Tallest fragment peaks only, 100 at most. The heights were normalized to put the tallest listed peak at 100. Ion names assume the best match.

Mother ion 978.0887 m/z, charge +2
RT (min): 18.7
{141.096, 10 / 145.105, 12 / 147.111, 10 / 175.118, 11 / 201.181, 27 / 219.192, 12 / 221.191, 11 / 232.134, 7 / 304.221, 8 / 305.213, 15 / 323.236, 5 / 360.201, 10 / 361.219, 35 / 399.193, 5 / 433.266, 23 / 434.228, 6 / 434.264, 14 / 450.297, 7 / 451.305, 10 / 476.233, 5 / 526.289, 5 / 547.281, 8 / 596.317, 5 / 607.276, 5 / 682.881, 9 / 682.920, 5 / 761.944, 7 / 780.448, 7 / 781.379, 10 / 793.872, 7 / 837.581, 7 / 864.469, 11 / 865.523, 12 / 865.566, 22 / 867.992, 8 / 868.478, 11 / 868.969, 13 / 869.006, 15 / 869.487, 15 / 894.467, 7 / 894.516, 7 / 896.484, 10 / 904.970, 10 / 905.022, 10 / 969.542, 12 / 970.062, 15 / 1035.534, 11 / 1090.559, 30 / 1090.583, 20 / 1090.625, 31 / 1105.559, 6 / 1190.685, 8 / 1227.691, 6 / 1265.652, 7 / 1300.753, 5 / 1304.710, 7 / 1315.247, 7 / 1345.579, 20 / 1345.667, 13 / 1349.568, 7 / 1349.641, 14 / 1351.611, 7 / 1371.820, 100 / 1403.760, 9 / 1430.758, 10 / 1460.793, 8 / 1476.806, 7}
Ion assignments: 175.12 [y1 +R]; 361.22 [y3 +SV]; 547.28 [y5 +AD]; 781.38 [y7 +SF]; 894.47 [y8 +I]; 1090.58 [y10 +PV]; 761.94 [y11^2 +K(+304.21)]; 433.27 [b1 +(+304.21)-Q]; 865.57 [b2 +K(+304.21)]; 305.21 [whole tag]
Best match: (+304.21)-QK(+304.21)PVISFADSVR
ID confidence: 0.99
Formula: C74[13C]14H147N23[15N]2O24
Matched intensity: 19%
Observed mass: 1954.163 Da
Order not fixed by the main ion series: P3-V4, S6-F7, A8-D9, S10-V11

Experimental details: Sampled organism(s): Arachis hypogaea. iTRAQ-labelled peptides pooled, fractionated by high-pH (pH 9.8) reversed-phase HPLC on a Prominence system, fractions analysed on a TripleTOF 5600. Conditions of this sample: run type: fraction series; material: shell; extract: high-pH reversed-phase peptide fraction; itraq channels: mixed treatment conditions. Cleavage enzyme: trypsin. Analysis was carried out on TripleTOF 5600.